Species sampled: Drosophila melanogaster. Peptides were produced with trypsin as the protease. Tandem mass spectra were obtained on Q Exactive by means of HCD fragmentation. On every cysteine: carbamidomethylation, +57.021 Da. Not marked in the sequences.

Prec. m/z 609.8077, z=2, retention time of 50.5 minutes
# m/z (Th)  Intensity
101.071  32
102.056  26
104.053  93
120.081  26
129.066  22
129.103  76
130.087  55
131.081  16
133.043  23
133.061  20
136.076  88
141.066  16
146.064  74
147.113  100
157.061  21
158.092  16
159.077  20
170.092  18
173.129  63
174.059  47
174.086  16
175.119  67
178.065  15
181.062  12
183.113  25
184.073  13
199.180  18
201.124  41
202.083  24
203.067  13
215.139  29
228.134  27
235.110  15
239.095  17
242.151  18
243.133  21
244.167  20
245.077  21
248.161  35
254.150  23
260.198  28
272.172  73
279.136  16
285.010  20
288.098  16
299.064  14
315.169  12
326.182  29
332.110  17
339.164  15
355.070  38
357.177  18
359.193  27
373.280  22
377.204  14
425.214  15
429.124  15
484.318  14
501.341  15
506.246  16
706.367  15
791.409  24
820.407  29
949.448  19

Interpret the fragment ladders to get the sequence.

Precursor m/z 609.8077 at 2+ works out to 1217.601 Da neutral mass.

y series (read from the C-terminus; start 19.018, water plus a proton):
y1 147.113: +128.095 = K
y2 260.198: +113.085 = L/I
y3 373.280: +113.082 = L/I
y4 501.341: +128.061 = Q
Last y ion to MH+: 717.27 = residues left unassigned

b ladder from the N-terminus, baseline proton = 1.007:
b1 174.059: +173.052 = M with the terminal +42.01
b2 288.098: +114.039 = N

Given the precursor mass, the b ion at 288.098 and the y ion at 501.341 break bonds that are 430.18 apart: residues left unassigned

These steps get as far as (ac)-MN{430.18}QLLK, leaving the gaps open. Mass does not tell L from I, so L stands for either.

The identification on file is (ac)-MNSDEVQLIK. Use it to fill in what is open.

SDEV weighs 430.170, for the gap of 430.18.
Whole peptide: calculated 1217.596 Da, measured 1217.601.

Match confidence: 0.99
Peak annotations: 101.071 = imm(Q), 102.056 = imm(E), 104.053 = imm(M), 129.103 = y1-H2O, 130.087 = y1-NH3, 146.064 = a1, 147.113 = y1, 174.059 = b1, 260.198 = y2, 288.098 = b2, 332.110 = internal SDE, 357.177 = internal EVQ, 373.280 = y3, 484.318 = y4-NH3, 501.341 = y4